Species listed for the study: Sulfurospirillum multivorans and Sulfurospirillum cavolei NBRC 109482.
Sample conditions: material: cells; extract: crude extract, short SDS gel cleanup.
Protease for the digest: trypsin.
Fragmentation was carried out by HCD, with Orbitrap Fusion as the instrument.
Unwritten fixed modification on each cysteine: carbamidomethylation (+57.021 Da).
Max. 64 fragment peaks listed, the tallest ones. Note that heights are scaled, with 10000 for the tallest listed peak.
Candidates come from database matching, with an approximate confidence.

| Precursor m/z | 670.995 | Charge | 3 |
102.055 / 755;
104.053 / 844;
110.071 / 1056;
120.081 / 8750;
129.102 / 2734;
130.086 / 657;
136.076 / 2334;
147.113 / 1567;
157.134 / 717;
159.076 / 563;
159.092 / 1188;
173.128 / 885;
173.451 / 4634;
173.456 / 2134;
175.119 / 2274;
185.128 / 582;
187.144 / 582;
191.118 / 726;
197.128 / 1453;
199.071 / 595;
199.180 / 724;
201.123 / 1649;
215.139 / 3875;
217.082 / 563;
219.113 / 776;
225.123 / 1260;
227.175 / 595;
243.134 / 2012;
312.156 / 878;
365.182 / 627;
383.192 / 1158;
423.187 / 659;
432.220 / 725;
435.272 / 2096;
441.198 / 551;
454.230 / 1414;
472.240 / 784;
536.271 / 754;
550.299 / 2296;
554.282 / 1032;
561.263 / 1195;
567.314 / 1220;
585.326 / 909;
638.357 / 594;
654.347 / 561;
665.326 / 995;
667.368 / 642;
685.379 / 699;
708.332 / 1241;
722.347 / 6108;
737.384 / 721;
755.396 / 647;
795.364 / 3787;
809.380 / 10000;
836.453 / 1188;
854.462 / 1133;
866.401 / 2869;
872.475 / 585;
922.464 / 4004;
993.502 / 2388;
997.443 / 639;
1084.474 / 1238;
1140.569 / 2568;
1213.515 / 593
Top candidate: EIESIIIESMASFEQER
Certainty: confident
Modified residues: none | Elemental formula: C86H139N21O32S | Calculated mass: 2009.9616 Da | Explained intensity: 34% | Bond coverage: 11 of 16 | Species: Sulfurospirillum multivorans | Observed mass: 2009.963 Da | Residues whose order the peaks leave open: E1-I2, E3-I6, Q15-E16
Identified fragments:
y1 175.119
y3 432.220
y4 561.263
y5 708.332
y6 795.364
y7 866.401
y8 997.443
y9 1084.474
y10 1213.515
b2 243.134
b6 685.379
b2-H2O 225.123
b4-H2O 441.198
b5-H2O 554.282
b6-H2O 667.368
a1 102.055
a2 215.139
precursor-NH3+++ 665.326
immonium M 104.053
immonium F 120.081